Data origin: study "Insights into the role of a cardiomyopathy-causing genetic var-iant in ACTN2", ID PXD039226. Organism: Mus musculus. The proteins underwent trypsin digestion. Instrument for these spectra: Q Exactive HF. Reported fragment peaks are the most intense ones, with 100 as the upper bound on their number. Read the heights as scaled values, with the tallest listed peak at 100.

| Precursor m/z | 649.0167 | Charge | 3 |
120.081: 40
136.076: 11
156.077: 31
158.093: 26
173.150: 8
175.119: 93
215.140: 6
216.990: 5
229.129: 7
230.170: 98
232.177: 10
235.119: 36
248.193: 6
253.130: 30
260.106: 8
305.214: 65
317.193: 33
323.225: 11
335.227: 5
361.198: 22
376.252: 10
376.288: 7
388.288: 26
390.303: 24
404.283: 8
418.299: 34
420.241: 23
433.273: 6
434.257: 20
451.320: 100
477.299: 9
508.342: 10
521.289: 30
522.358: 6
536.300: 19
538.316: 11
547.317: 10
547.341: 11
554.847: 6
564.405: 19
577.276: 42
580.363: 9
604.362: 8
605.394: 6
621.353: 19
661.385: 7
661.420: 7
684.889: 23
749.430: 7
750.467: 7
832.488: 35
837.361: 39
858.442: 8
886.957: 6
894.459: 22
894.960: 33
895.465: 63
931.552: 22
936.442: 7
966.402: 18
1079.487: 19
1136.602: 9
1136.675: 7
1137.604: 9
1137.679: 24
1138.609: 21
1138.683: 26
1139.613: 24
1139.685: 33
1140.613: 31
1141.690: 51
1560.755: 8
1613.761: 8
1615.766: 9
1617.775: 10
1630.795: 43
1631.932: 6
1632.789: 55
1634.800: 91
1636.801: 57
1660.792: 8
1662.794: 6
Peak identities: y1 175.12 | tag ion 305.21 | y5 577.28 | y7 837.36 | y3 317.19 | y1-NH3 158.09 | b6 2+ 684.89 | b1 434.26 | y9 1079.49 | y8 966.40 | y2-NH3 229.13 | b4 2+ 554.85
Ranked matches:
* (tmtpro)-EK(tmtpro)LEMEMEAAR, very high
Theoretical neutral mass: 1944.0306 Da
Bond coverage: 7 of 10
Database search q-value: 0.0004
Protein's organism: Mus musculus
Precursor neutral mass: 1944.028 Da
Order not fixed by the main ion series: M5-E6, M7-E8